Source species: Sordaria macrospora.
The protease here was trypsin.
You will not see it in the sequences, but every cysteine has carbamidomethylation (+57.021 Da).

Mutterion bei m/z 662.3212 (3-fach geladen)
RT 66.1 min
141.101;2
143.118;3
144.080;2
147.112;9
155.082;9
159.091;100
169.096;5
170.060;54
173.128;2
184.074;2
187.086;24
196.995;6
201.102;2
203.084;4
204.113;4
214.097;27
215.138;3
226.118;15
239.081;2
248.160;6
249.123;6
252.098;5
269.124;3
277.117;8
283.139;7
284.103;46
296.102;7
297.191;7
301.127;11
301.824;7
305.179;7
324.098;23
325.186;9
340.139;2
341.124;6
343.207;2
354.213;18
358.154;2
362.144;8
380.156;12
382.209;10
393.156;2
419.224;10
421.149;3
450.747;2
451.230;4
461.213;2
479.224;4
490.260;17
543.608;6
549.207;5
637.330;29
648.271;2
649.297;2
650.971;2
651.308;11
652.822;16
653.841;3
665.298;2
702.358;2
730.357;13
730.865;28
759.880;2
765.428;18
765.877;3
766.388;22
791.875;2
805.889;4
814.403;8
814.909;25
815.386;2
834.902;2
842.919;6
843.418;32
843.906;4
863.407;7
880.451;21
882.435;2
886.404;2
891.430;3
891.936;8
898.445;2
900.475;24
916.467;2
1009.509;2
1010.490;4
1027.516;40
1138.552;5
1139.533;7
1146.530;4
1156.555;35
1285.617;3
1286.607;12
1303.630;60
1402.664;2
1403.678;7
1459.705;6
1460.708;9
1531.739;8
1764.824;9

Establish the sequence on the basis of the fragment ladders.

In neutral form, the 3+ precursor at m/z 662.3212 has a mass of 1983.942 Da.

y-ion ladder, read starting at the C-terminus, from H2O plus a proton (19.018):
y1 147.112: +128.094 = K
y2 248.160: +101.048 = T
y3 305.179: +57.019 = G
y4 419.224: +114.045 = N
y5 490.260: +71.036 = A
y6 637.330: +147.070 = F
y7 765.428: +128.098 = K
y8 880.451: +115.023 = D
y9 1027.516: +147.065 = F
y10 1156.555: +129.039 = E
y11 1303.630: +147.075 = F
y13 1459.705: +156.075 = a gap that may be G + V (this step gives no order)
What remains between the final y ion and the whole peptide (MH+)? 525.24 = an unresolved gap

b series, read from the N-terminus, beginning at a proton (1.007):
b2 301.127: +300.120 = a gap that may be H + Y, or N + W (this step gives no order)
b3 358.154: +57.027 = G

Across the two ladders, b 358.154 to the complement of y 1459.705: 168.10 = a gap that may be A + P (this step gives no order)

So far the sequence reads (300.120 Da)G(168.10 Da)(156.075 Da)FEFDKFANGTK, with masses in place of the unread parts.

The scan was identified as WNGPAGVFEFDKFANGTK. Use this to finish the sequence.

WN accounts for the 300.120 gap (calc. 300.122).
PA accounts for the 168.10 gap (calc. 168.090).
GV accounts for the 156.075 gap (calc. 156.090).
The whole peptide comes to 1983.948 Da, against 1983.942 measured.

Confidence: 0.99
Annotation:
141.10: internal PA-CO
147.11: y(1)
155.08: internal GP
159.09: immonium W
169.10: internal PA
226.12: internal GPA
248.16: y(2)
249.12: internal FE-CO
269.12: internal NGP
277.12: internal FE
283.14: internal GPAG
284.10: b(2)-NH3
301.13: b(2)
305.18: y(3)
325.19: internal PAGV
340.14: b(3)-H2O
341.12: b(3)-NH3
358.15: b(3)
419.22: y(4)
490.26: y(5)
637.33: y(6)
665.30: b(7)-NH3
730.36: y(13)^2
765.43: y(7)
765.88: y(14)^2
805.89: y(15)-NH3^2
814.40: y(15)^2
842.92: y(16)^2
880.45: y(8)
891.43: y(17)-NH3^2
1009.51: y(9)-H2O
1010.49: y(9)-NH3
1027.52: y(9)
1138.55: y(10)-H2O
1139.53: y(10)-NH3
1156.56: y(10)
1285.62: y(11)-H2O
1286.61: y(11)-NH3
1303.63: y(11)
1459.71: y(13)
1460.71: y(13) 13C